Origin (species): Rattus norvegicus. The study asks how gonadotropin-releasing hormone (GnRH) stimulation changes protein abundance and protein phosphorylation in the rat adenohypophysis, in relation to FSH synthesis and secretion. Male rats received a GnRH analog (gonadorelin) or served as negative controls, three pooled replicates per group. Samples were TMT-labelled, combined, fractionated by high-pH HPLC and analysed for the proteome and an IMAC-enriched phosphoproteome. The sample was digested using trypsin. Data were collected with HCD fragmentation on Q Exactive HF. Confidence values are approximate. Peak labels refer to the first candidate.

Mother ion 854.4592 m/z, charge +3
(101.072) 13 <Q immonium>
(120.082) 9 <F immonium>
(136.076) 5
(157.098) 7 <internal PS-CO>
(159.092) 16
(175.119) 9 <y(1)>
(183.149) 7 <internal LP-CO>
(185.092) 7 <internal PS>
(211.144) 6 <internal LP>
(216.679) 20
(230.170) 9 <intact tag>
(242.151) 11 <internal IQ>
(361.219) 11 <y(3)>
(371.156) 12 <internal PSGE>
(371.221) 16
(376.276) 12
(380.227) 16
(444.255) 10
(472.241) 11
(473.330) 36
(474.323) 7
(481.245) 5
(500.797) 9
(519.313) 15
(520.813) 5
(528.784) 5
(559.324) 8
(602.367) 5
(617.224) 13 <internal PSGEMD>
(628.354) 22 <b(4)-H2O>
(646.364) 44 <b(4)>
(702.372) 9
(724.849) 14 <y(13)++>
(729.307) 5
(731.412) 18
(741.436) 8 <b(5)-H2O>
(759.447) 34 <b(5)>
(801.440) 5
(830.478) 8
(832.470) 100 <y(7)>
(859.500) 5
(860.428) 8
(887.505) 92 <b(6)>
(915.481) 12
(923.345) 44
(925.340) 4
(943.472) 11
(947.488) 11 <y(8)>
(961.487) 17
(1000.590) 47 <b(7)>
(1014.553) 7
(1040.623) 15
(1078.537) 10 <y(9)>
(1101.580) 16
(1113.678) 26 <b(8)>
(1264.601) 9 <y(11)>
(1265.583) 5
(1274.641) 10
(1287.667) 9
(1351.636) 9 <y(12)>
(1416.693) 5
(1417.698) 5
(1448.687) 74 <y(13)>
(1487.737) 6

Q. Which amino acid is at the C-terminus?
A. That is arginine (R).

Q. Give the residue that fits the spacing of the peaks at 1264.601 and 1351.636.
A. A residue mass of 87.032, that of serine (S), matches the observed gap of 87.035.

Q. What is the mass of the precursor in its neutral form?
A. 2560.356 Da, found by subtracting 1.00728 from the m/z and multiplying the difference by 3.

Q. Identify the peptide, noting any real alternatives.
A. {"[TMT6plex]-DLTSIQLLPSGEMDPNFISVR": "99%"}

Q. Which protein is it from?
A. Rab3 GTPase-activating protein non-catalytic subunit (Rab3gap2, Q5U1Z0), residues 1191 to 1211; it is shared, with other genes numbering 1.

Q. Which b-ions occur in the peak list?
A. b4, b5, b6, b7 and b8.